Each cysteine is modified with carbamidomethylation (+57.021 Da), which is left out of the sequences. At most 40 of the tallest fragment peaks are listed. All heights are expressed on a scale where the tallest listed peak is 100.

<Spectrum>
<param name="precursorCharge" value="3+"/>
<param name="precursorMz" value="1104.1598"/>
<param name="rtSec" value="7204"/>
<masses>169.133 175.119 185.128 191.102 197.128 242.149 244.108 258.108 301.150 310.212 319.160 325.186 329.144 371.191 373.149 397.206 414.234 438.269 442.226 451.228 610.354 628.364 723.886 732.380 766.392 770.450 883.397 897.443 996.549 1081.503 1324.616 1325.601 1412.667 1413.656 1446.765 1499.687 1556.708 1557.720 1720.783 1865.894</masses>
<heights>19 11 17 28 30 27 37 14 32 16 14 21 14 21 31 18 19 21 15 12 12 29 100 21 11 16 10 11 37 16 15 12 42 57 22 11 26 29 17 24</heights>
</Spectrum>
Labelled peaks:
191.102,y2 +TA
319.160,y3 +Q
628.364,y6 +PVL
185.128,b2 +LA
371.191,b4 +AD
442.226,b5 +A
897.443,b9
301.150,y3-H2O
414.234,y4-H2O
610.354,y6-H2O
1324.616,b14-H2O
1325.601,b14-NH3
258.108,internal AAD
310.212,internal PVL
325.186,internal PLN
329.144,internal AADA
397.206,internal DAPL
438.269,internal PVLQ
Candidate: LAADAPLNMGDTATYYGGGDEGYTDYPVLQTA 0.60
Probably mixed in: GWELYGSPAYAYDAANGIMR, 2+, precursor 1103.00. Ions: y1 175.119, b2 244.108, b3 373.149, y7 732.380, y10 1081.503, y13 1412.667, y14 1499.687, y15 1556.708

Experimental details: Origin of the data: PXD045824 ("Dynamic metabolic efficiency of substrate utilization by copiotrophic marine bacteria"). Species listed for the study: Alteromonas macleodii and Ruegeria pomeroyi DSS-3. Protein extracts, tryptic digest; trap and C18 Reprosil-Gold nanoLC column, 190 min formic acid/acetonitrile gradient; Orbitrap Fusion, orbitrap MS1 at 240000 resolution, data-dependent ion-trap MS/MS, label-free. Conditions of this sample: strain: DSS-3; material: cells; medium: acetate. The proteins were cleaved with trypsin. Instrument of acquisition: Orbitrap Fusion.